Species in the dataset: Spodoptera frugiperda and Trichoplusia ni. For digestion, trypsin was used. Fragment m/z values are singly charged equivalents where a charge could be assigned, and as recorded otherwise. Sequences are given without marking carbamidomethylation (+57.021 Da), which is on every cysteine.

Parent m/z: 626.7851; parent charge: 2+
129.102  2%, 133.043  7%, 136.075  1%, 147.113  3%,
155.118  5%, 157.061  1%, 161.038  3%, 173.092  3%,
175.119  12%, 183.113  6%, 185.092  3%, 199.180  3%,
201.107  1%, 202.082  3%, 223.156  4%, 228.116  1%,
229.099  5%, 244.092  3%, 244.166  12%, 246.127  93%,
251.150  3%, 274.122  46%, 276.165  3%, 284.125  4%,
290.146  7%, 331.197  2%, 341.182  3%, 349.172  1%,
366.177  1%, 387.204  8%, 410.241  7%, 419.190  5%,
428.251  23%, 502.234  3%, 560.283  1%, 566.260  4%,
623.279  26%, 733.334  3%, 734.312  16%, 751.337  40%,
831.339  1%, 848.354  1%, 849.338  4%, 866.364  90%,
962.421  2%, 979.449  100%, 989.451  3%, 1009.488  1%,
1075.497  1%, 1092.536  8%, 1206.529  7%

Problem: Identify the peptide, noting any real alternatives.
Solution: CLIDQGFEDR [99%]

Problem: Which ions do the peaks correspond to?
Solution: [(175.119, "y1"), (290.146, "y2"), (419.190, "y3"), (566.260, "y4"), (623.279, "y5"), (751.337, "y6"), (866.364, "y7"), (979.449, "y8"), (1092.536, "y9"), (274.122, "b2"), (387.204, "b3"), (502.234, "b4"), (733.334, "y6-H2O"), (734.312, "y6-NH3"), (848.354, "y7-H2O"), (849.338, "y7-NH3"), (962.421, "y8-NH3"), (1075.497, "y9-NH3"), (133.043, "a1"), (246.127, "a2"), (244.092, "DQ internal")]

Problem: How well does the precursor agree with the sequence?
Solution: Taking 626.7850 as the calculated m/z, the error equals +0.2 ppm.